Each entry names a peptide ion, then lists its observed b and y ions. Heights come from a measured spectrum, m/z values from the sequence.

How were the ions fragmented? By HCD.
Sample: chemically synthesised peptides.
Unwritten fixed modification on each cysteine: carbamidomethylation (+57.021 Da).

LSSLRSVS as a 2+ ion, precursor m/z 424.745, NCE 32
- 735.400=1.00 y7+
- 648.367=0.81 y6+
- 201.123=0.13 b2+
- 561.336=0.11 y5+
- 106.050=0.07 y1+
- 448.251=0.06 y4+
- 644.373=0.05 b6+
- 557.341=0.02 b5+
- 743.441=0.01 b7+

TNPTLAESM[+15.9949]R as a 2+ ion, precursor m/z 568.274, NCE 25
- 460.729=1.00 y8++
- 920.451=0.34 y8+
- 216.098=0.20 b2+
- 609.266=0.16 y5+
- 722.350=0.09 y6+
- 538.229=0.06 y4+
- 823.398=0.05 y7+
- 409.186=0.03 y3+
- 414.198=0.02 b4+
- 517.750=0.02 y9++
- 527.282=0.01 b5+

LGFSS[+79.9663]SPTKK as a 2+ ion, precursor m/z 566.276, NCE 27
- 481.223=1.00 y8++
- 814.371=0.95 y7+
- 509.734=0.93 y9++
- 1018.461=0.65 y9+
- 147.113=0.62 y1+
- 473.308=0.44 y4+
- 727.339=0.40 y6+
- 171.113=0.38 b2+
- 961.439=0.33 y8+
- 318.181=0.19 b3+
- 985.439=0.18 b9+
- 275.208=0.16 y2+
- 405.213=0.15 b4+
- 407.689=0.13 y7++
- 857.344=0.08 b8+

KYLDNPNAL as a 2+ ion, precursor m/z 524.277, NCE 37
- 634.320=1.00 b5+
- 132.102=0.78 y1+
- 520.277=0.54 b4+
- 405.250=0.46 b3+
- 203.139=0.37 y2+
- 845.415=0.26 b7+
- 292.166=0.19 b2+
- 414.235=0.10 y4+
- 731.372=0.10 b6+
- 916.452=0.06 b8+
- 458.730=0.04 b8++
- 528.278=0.03 y5+
- 643.305=0.03 y6+
- 756.389=0.03 y7+
- 317.182=0.01 y3+

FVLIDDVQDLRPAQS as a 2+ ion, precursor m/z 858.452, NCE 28
- 247.144=1.00 b2+
- 360.228=0.73 b3+
- 1243.591=0.67 y11+
- 914.469=0.44 y8+
- 402.198=0.43 y4+
- 558.299=0.35 y5+
- 671.383=0.34 y6+
- 1356.675=0.31 y12+
- 786.410=0.26 y7+
- 1128.564=0.23 y10+
- 1314.705=0.22 b11+
- 1013.537=0.17 y9+
- 1469.759=0.17 y13+
- 802.435=0.11 b7+
- 234.108=0.10 y2+
- 473.312=0.07 b4+
- 703.366=0.06 b6+
- 588.339=0.05 b5+
- 735.383=0.03 y13++
- 1045.520=0.03 b9+
- 305.146=0.02 y3+
- 678.841=0.02 y12++
- 930.493=0.01 b8+

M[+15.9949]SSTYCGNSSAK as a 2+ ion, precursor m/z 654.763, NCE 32
- 723.309=1.00 y7+
- 235.075=0.75 b2+
- 886.372=0.62 y8+
- 563.278=0.57 y6+
- 987.420=0.52 y9+
- 1074.452=0.49 y10+
- 1161.484=0.22 y11+
- 392.214=0.19 y4+
- 147.113=0.14 y1+
- 305.182=0.12 y3+
- 218.150=0.11 y2+
- 506.257=0.09 y5+
- 443.690=0.07 y8++
- 322.107=0.06 b3+
- 423.154=0.05 b4+

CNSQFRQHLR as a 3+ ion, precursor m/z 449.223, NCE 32
- 175.119=1.00 y1+
- 536.294=1.00 y8++
- 593.315=0.61 y9++
- 428.749=0.45 y6++
- 492.778=0.14 y7++
- 288.203=0.12 y2+
- 355.214=0.12 y5++
- 425.262=0.09 y3+
- 275.081=0.08 b2+
- 553.320=0.08 y4+
- 213.135=0.05 y3++

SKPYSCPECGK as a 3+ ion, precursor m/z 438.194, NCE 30
- 590.260=1.00 y5+
- 364.165=0.38 y3+
- 295.634=0.31 y5++
- 493.208=0.15 y4+
- 216.134=0.14 b2+
- 147.113=0.08 y1+
- 204.134=0.07 y2+
- 837.323=0.07 y7+
- 282.145=0.06 b5++
- 476.250=0.06 b4+
- 563.282=0.05 b5+
- 549.223=0.04 y9++
- 750.291=0.04 y6+
- 1000.386=0.03 y8+
- 375.649=0.02 y6++
- 723.313=0.01 b6+